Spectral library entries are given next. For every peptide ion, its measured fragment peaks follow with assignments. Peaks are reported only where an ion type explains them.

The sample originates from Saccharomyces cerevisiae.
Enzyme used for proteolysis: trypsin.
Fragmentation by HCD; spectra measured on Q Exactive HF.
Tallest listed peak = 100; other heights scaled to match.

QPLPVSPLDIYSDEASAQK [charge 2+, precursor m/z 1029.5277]
129.102 11 y1-H2O
136.076 17 Y immonium
147.113 10 y1
169.134 36 internal PV-CO
183.149 9 internal PL-CO
185.092 7 internal SP
197.129 11 internal PV
208.108 13 b2-H2O
211.144 10 internal PL
226.118 14 b2
258.146 9 y2-NH3
266.150 13 internal PVS-H2O
284.160 26 internal PVS
321.193 7 b3-H2O
322.178 24 b3-NH3
326.171 8 internal PLD
339.203 39 b3
413.202 7 internal SPLD
419.230 10 b4-NH3
433.242 14 y4
504.282 10 y5
518.299 14 b5-NH3
605.331 11 b6-NH3
633.315 14 y6
718.848 8 y13 2+
748.344 8 y7
762.362 10 y14 2+
835.377 23 y8
860.424 10 y16 2+
916.965 7 y17 2+
929.513 11 b9-H2O
998.442 30 y9
1020.518 100 parent-H2O 2+
1042.596 9 b10-H2O
1111.525 23 y10
1205.671 8 b11-H2O
1226.557 21 y11
1407.719 8 b13-H2O
1436.691 67 y13
1523.724 46 y14
1719.845 36 y16
1832.946 8 y17
Est. probability: 0.99

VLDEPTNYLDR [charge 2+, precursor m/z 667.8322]
175.119 18 y1
185.165 60 a2
201.124 4 internal LD-CO
213.160 28 b2
227.102 6 internal EP
229.118 8 internal LD
245.077 11 internal DE
290.146 4 y2
328.187 21 b3
358.164 5 internal LDE
403.227 5 y3
439.722 17 y7 2+
457.229 3 b4
566.295 8 y4
680.337 7 y5
781.386 10 y6
860.428 4 y7-H2O
861.412 4 y7-NH3
878.438 100 y7
989.467 6 y8-H2O
1007.480 25 y8
1105.487 5 y9-NH3
1122.507 72 y9
1235.594 8 y10
Est. probability: 0.99

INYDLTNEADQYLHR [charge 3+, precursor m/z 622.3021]
110.072 16 H immonium
136.076 100 Y immonium
175.119 43 y1
187.144 17 internal LT-CO
200.140 28 a2
201.124 36 internal DL-CO
211.108 25 b2-NH3
215.139 25 internal LT
216.099 18 internal TN
228.134 64 b2
229.119 15 internal DL
244.093 15 internal NE
250.119 22 internal NY-CO
278.113 23 internal NY
279.096 22 internal YD
312.180 41 y2
393.140 19 internal NYD
425.263 29 y3
573.269 21 y9 2+
588.327 33 y4
680.336 23 y11 2+
699.361 17 y5-NH3
716.385 53 y5
737.846 14 y12 2+
819.381 17 y13 2+
831.412 59 y6
902.446 78 y7
1031.505 50 y8
1145.538 62 y9
1246.580 54 y10
Est. probability: 0.90

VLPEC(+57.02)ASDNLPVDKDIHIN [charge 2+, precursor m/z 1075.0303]
110.072 15 H immonium
185.165 25 a2
199.108 10 internal PE-CO
213.160 12 b2
223.155 9 internal IH-CO
227.103 21 internal PE
251.151 26 internal IH
383.204 43 y3
387.134 32 internal PEC(+57.02)
458.172 21 internal PEC(+57.02)A
496.290 23 y4
545.203 9 internal PEC(+57.02)AS
611.318 10 y5
668.365 13 internal PVDKDI
722.393 9 y6-NH3
739.414 23 y6
854.436 13 y7
855.912 9 y15 2+
856.419 11 y15 2+ isotope
959.957 12 y17-H2O 2+
960.449 43 y17-NH3 2+
968.961 100 y17 2+
986.419 9 b9
1009.012 8 b18 2+
1032.564 13 y9-H2O
1033.542 15 y9-NH3
1050.560 91 y9
1066.530 12 parent-NH3 2+
1099.506 13 b10
1163.637 12 y10
1260.661 8 y11-NH3
1277.689 17 y11
1392.723 9 y12
1479.752 16 y13
Est. probability: 0.99

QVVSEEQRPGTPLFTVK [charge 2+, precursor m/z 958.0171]
120.081 9 F immonium
129.102 23 y1-H2O
130.086 12 y1-NH3
147.113 25 y1
183.149 6 internal PL-CO
200.140 46 a2
210.124 8 b2-H2O
211.145 7 internal PL
228.134 41 b2
246.181 21 y2
309.193 9 b3-H2O
327.203 14 b3
347.229 26 y3
494.301 14 y4
702.374 6 b13-H2O 2+
704.437 18 y6
775.905 8 b14-H2O 2+
794.920 8 y14 2+
795.427 10 y14 2+ isotope
826.429 13 b15-H2O 2+
844.458 17 y15 2+
939.457 11 b8-NH3
949.017 42 parent-H2O 2+
949.510 100 parent-NH3 2+
1115.662 6 y10
1194.583 17 b11-NH3
1211.603 18 b11
1243.718 6 y11
1372.763 7 y12
1404.719 6 b13-NH3
1421.745 9 b13
1568.809 9 b14
1588.842 18 y14
1669.869 6 b15
1670.879 8 y15-NH3
1687.907 14 y15
Est. probability: 0.99